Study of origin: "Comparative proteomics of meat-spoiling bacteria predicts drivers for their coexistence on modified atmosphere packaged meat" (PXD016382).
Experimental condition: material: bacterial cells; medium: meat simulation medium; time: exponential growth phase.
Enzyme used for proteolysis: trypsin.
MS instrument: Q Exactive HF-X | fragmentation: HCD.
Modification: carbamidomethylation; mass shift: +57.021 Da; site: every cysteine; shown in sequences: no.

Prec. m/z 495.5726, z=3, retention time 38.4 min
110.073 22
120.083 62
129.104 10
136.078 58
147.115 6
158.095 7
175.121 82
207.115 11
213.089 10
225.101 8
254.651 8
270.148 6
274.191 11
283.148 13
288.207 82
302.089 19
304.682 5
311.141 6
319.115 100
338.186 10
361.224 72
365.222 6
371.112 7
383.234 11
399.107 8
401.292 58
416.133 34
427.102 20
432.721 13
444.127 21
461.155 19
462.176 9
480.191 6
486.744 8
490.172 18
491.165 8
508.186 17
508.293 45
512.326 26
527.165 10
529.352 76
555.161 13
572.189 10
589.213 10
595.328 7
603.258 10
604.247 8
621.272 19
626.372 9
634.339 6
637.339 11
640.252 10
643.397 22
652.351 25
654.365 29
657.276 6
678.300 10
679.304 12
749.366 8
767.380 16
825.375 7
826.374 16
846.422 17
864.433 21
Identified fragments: 110.07 imm. H; 120.08 imm. F; 158.10 y1-17; 175.12 y1; 254.65 y4^2; 274.19 y2; 311.14 b6^2; 338.19 int SHL; 361.22 y3; 432.72 y8^2; 480.19 a5; 490.17 b5-18; 508.19 b5; 508.29 y4; 595.33 y5; 603.26 b6-18; 604.25 b6-17; 621.27 b6; 634.34 y6-18; 652.35 y6; 749.37 y7-18; 767.38 y7; 846.42 y8-18; 864.43 y8
Best candidate: N[Ammonia-loss]GESHLPDGSFSVR (likely, 70%); alternatively other (unlikely, 30%)